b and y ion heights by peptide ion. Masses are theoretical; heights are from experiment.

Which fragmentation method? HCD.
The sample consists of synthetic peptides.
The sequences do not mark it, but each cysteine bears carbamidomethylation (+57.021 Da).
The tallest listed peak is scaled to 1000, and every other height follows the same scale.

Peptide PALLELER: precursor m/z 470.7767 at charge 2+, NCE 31
  169.097;810 (b2)
  175.119;190 (y1)
  282.181;330 (b3)
  304.162;30 (y2)
  386.732;10 (y6^2)
  395.265;20 (b4)
  417.246;150 (y3)
  422.250;20 (y7^2)
  524.308;30 (b5)
  546.288;410 (y4)
  659.372;670 (y5)
  772.456;1000 (y6)
  843.493;820 (y7)

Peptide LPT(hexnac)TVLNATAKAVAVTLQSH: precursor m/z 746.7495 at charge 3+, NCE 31
  156.077;610 (y1)
  211.144;240 (b2)
  243.109;720 (y2)
  371.167;160 (y3)
  484.251;200 (y4)
  585.299;840 (y5)
  684.367;470 (y6)
  705.889;160 (y14^2)
  755.405;840 (y7)
  762.431;1000 (y15^2)
  811.965;240 (y16^2)
  862.489;690 (y17^2)
  925.510;560 (y9)

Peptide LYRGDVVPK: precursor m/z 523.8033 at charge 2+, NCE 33
  147.113;210 (y1)
  244.166;1000 (y2)
  277.155;40 (b2)
  343.234;20 (y3)
  433.256;20 (b3)
  442.302;30 (y4)
  605.304;370 (b5)
  704.373;580 (b6)
  803.441;960 (b7)

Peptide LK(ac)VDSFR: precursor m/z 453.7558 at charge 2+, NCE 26
  175.119;30 (y1)
  284.197;410 (b2)
  383.265;40 (b3)
  397.214;180 (y6^2)
  409.219;140 (y3)
  524.246;250 (y4)
  623.315;1000 (y5)
  793.420;210 (y6)